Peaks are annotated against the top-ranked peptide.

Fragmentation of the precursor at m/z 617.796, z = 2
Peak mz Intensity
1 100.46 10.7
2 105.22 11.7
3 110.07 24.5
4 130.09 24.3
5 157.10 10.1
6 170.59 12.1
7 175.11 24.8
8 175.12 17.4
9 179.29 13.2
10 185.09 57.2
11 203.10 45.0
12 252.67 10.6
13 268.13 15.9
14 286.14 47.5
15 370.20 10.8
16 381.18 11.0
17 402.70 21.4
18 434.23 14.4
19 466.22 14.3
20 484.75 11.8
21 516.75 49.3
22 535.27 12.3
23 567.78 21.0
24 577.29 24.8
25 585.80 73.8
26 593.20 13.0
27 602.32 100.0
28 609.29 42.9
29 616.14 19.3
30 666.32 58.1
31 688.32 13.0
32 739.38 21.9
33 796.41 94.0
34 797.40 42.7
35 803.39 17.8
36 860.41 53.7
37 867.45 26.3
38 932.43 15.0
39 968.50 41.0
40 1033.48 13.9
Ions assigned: 175.12 is y1 | 609.29 is y5 | 666.32 is y6 | 803.39 is y7 | 860.41 is y8 | 466.22 is y9++ | 516.75 is y10++ | 203.10 is b2 | 602.32 is y6-CH4SO | 796.41 is y8-CH4SO | 867.45 is y9-CH4SO | 434.23 is y9-CH4SO++ | 968.50 is y10-CH4SO | 484.75 is y10-CH4SO++ | 185.09 is b2-H2O | 286.14 is b3-H2O | 175.11 is a2 | 585.80 is precursor-CH4SO++ | 110.07 is immonium H
Ranking:
1) TTTAGHGSM[+15.9949]SLR (0.99)
Bond coverage: 7 of 11
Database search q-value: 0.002
Protein's organism: Clostridioides difficile
Residues whose order the peaks leave open: S8-L11

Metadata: Source organism: Clostridioides difficile 630. The study follows the proteome of Clostridioides difficile 630Δerm adapting to a sublethal dose of the antimicrobial peptide nisin. Cultures in three biological replicates were sampled before treatment and 90 and 180 min after nisin addition. Cytosolic and membrane-enriched fractions were analysed separately by gel-based LC-MS/MS. Conditions of this sample: strain: 630Δerm; genotype: wild type; material: cells; medium: brain heart infusion; treatment: none (control, before nisin); time: 0 min; extract: membrane fraction; method: Q Exactive, top10 DDA. The proteins had been digested by trypsin. Note that fragmentation was by HCD.